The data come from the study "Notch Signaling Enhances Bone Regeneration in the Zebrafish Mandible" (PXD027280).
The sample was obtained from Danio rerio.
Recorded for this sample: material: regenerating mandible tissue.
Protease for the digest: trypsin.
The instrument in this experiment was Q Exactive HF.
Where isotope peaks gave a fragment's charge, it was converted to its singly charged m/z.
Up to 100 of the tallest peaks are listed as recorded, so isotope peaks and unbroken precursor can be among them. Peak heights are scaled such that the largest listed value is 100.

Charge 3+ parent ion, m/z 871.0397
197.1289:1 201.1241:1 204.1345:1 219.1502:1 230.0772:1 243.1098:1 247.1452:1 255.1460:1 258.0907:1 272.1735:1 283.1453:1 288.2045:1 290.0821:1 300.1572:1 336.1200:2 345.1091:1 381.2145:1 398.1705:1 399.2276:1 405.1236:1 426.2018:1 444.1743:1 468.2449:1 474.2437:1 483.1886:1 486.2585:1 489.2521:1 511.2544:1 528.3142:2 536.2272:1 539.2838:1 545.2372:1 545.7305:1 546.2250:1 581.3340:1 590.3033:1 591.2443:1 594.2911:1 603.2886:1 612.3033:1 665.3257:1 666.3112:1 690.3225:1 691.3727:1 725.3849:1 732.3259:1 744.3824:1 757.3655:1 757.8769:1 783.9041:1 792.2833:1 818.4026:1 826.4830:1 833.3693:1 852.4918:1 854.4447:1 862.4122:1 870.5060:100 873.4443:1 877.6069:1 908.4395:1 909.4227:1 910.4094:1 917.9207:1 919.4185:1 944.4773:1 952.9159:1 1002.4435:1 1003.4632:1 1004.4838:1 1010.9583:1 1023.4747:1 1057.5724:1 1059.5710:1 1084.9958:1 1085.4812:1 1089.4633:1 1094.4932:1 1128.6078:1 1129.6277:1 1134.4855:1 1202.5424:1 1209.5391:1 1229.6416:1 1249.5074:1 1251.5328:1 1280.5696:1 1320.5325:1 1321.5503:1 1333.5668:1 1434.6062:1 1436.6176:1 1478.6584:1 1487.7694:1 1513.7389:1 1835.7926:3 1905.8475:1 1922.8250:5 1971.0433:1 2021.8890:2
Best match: C[+57.0215]EDC[+57.0215]ARPLSIEADADGC[+57.0215]YPLNGK
How sure: good
Runners-up: none
Modified residues: carbamidomethylation on C1, carbamidomethylation on C4 and carbamidomethylation on C17
Molecular formula: C106H167N31O40S3
Monoisotopic mass: 2610.1149 Da
Intensity explained: 4%
Bonds covered: 13 of 22
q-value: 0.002
Species: Danio rerio
Measured neutral mass: 2610.097 Da
Peaks accounted for:
  204.1345 y2
  290.0821 b2
  426.2018 y7^2
  528.3142 y5
  536.2272 b9-H2O^2
  545.2372 b9^2
  691.3727 y6
  792.2833 b6
  908.4395 y8
  1023.4747 y9
  1089.4633 b9
  1094.4932 y10
  1202.5424 b10
  1209.5391 y11
  1280.5696 y12